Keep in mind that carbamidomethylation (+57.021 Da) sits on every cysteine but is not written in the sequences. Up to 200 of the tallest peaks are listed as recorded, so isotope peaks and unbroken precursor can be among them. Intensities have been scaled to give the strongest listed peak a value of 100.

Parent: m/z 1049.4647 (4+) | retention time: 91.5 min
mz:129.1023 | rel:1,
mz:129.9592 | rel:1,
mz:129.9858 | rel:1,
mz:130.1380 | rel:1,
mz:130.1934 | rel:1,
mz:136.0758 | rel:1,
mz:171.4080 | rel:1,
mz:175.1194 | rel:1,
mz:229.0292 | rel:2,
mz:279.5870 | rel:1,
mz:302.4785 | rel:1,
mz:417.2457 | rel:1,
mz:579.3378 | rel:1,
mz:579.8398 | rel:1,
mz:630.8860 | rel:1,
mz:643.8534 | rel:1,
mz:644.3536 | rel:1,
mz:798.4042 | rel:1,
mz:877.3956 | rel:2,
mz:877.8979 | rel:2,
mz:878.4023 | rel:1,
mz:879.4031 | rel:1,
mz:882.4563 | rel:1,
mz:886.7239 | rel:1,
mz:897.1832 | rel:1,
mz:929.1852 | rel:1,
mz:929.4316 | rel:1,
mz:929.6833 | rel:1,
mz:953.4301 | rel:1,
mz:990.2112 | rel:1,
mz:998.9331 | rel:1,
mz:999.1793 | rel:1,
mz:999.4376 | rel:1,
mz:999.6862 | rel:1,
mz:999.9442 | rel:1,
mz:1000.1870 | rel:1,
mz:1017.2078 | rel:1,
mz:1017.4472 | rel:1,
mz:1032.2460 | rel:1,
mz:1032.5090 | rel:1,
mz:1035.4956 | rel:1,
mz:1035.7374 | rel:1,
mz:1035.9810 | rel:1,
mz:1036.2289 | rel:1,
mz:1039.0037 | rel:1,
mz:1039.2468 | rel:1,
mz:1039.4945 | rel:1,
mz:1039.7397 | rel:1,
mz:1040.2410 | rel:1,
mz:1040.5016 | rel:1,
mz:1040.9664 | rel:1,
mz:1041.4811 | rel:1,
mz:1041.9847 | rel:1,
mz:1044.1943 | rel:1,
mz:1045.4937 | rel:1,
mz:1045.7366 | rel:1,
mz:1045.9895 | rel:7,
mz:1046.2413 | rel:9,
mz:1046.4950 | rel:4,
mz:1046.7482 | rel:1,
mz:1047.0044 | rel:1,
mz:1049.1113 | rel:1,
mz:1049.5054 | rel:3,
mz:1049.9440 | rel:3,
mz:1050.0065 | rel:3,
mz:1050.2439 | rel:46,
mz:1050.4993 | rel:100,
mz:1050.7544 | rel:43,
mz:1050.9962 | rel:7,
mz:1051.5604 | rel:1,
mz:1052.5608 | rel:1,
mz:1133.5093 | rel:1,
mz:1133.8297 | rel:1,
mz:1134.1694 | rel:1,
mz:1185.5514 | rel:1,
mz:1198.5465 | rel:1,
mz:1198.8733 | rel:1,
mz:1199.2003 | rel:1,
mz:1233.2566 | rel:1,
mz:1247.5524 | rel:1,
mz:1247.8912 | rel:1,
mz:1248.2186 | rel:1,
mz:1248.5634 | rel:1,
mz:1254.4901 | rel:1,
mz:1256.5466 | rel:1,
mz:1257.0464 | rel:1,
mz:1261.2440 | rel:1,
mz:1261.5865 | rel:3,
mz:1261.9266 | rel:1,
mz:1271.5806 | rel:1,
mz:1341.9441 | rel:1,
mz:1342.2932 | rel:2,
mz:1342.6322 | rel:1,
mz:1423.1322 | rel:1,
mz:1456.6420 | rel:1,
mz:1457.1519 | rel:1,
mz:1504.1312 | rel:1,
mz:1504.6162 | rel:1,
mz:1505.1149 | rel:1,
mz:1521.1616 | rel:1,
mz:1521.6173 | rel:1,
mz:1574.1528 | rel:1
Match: not identified
Observed mass: 4193.830 Da

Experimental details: This one is from Homo sapiens. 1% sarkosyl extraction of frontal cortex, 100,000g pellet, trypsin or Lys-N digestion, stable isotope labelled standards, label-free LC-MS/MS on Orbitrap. The sample: material: frontal cortex; clinical group: Alzheimer's disease. enzyme=Lys-N. Measured on Orbitrap Eclipse (HCD).